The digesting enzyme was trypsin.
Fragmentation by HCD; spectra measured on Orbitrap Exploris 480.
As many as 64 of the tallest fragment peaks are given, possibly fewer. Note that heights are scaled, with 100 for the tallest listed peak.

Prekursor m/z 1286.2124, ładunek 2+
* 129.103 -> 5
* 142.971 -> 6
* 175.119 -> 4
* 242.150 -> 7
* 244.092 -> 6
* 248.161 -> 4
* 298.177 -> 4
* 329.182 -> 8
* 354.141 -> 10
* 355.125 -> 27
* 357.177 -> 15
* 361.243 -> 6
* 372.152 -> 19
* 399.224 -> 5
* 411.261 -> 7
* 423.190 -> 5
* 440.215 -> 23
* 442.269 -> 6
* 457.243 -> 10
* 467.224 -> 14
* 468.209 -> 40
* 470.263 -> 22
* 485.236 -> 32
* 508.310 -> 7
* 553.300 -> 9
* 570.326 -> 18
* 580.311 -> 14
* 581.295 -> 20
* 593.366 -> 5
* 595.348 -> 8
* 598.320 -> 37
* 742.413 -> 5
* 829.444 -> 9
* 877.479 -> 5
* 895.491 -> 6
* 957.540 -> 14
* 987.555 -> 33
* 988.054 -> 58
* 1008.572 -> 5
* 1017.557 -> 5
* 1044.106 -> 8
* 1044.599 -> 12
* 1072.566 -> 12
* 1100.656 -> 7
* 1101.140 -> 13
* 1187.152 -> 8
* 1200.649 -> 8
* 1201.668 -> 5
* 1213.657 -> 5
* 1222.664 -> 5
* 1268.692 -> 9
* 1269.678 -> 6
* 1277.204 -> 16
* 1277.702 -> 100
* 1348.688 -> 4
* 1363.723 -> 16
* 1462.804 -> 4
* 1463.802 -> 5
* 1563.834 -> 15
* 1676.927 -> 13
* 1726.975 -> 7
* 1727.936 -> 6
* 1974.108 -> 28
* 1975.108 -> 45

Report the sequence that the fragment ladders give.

The 2+ precursor ion, m/z 1286.2124, has neutral mass 2570.410 Da.

y series, C-terminal end first, starting from the mass of water plus a proton (19.018):
y2 248.161: +229.143 = a mass that would fit K + T
y3 361.243: +113.082 = L/I
y4 508.310: +147.067 = F
y5 595.348: +87.038 = S
y6 742.413: +147.065 = F
y7 829.444: +87.031 = S
y8 957.540: +128.096 = K
y9 1072.566: +115.026 = D
y10 1200.649: +128.083 = K
y11 1363.723: +163.074 = Y
y12 1462.804: +99.081 = V
y13 1563.834: +101.030 = T
y14 1676.927: +113.093 = L/I
y? 1974.108: +297.181 = residues left unassigned
Going from the last y ion to the whole peptide (MH+): 597.31 = residues left unassigned

Reading the b ions from the N-terminus, with a proton (1.007) as the start:
b? 372.152: +371.145 = residues left unassigned
b? 485.236: +113.084 = L/I
b? 598.320: +113.084 = L/I
b? 895.491: +297.171 = residues left unassigned
b? 1008.572: +113.081 = L/I

Reading, N- to C-terminus: [371.145]LL[297.171]LTVYKDKSFSFL[229.143] (unresolved stretches are given as masses). Each L may be isoleucine.

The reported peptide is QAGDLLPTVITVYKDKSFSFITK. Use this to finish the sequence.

The gap of 371.145 is QAGD, calculated 371.144.
The gap of 297.171 is PTV, calculated 297.169.
The gap of 229.143 is TK, calculated 229.143.
Its calculated mass is 2570.400 Da, and the precursor gives 2570.410.

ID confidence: firm, 99%
Assigned peaks: y2 = 248.16 | y3 = 361.24 | y4 = 508.31 | y5 = 595.35 | y6 = 742.41 | y7 = 829.44 | y8 = 957.54 | y9 = 1072.57 | y10 = 1200.65 | y11 = 1363.72 | y12 = 1462.80 | y13 = 1563.83 | y14 = 1676.93 | y17 = 1974.11 | y17++ = 987.56 | y18++ = 1044.11 | b4 = 372.15 | b5 = 485.24 | b6 = 598.32 | b9 = 895.49 | b10 = 1008.57 | y1-H2O = 129.10 | y22-NH3++ = 1213.66 | b4-H2O = 354.14 | b4-NH3 = 355.13 | b5-H2O = 467.22 | b5-NH3 = 468.21 | b6-H2O = 580.31 | b6-NH3 = 581.30 | b9-H2O = 877.48 | a5 = 457.24 | a6 = 570.33 | precursor-H2O++ = 1277.20 | precursor-NH3++ = 1277.70 | int(AGD) = 244.09 | int(PTV) = 298.18 | int(AGDL) = 357.18 | int(GDLL) = 399.22 | int(LPTV) = 411.26 | y17++ isotope = 988.05 | y18++ isotope = 1044.60 | y12 isotope = 1463.80 | y17 isotope = 1975.11